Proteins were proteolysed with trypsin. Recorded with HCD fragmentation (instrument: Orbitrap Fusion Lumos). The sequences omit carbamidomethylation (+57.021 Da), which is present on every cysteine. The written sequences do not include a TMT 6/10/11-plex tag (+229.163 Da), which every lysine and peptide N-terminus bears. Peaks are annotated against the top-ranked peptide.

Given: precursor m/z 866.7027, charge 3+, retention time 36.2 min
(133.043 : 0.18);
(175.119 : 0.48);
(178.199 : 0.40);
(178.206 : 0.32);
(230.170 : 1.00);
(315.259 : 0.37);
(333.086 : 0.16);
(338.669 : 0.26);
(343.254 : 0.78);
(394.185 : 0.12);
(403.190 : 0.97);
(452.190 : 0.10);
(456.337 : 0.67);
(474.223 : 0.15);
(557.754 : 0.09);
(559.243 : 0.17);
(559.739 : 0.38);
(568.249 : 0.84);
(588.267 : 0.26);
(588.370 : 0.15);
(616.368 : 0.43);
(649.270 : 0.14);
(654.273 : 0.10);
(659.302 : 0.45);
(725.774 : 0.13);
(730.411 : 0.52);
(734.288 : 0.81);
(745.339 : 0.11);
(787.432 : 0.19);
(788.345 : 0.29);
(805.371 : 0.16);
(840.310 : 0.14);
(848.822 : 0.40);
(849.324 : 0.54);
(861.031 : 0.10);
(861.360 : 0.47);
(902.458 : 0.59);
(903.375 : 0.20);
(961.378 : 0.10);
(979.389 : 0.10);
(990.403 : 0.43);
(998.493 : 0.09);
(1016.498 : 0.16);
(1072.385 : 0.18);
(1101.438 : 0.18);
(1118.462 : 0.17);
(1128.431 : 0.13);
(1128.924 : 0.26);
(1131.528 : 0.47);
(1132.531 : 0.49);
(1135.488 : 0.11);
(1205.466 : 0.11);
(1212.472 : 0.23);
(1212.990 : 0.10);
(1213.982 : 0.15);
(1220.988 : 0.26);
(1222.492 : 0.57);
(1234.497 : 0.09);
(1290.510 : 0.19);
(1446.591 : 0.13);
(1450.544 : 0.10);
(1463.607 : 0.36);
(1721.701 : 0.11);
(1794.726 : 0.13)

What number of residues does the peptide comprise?
The peptide is 20 residues long.

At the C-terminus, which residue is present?
Residue: arginine (R).

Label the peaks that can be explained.
  175.119 y1 +R
  338.669 y5²⁺
  805.371 y6 +E
  403.190 y6²⁺
  1135.488 y9 +QSD
  568.249 y9²⁺
  654.273 y11²⁺ +GD
  734.288 y12²⁺ +C
  848.822 y14²⁺ +ND
  1128.431 y19²⁺
  343.254 b1 +L
  456.337 b2 +L
  616.368 b3 +C
  730.411 b4 +N
  787.432 b5 +G
  902.458 b6 +D
  1016.498 b7 +N
  1131.528 b8 +D
  1463.607 b11 +CGD
  474.223 y3-NH3
  588.267 y4-NH3
  659.302 y5-NH3
  788.345 y6-NH3
  394.185 y6-H2O²⁺
  903.375 y7-NH3
  452.190 y7-NH3²⁺
  990.403 y8-NH3
  1118.462 y9-NH3
  559.243 y9-H2O²⁺
  559.739 y9-NH3²⁺
  1290.510 y11-NH3
  1450.544 y12-NH3
  725.774 y12-NH3²⁺
  840.310 y14-NH3²⁺
  998.493 b7-H2O
  1446.591 b11-NH3
  315.259 a1
  588.370 a3
  861.031 parent-NH3³⁺
  333.086 int DCG
  133.043 Imm-C(cam)
  230.170 intact tag
  849.324 y14²⁺ 13C
  1128.924 y19²⁺ 13C
  1132.531 b8 13C

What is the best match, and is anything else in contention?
{"LLCNGDNDCGDQSDEANCRR": "confident"}

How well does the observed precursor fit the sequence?
The error is +0.3 ppm, given a calculated m/z of 866.7025.

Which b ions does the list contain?
b1, b2, b3, b4, b5, b6, b7, b8 and b11.

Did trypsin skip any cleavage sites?
n = 1; after R19.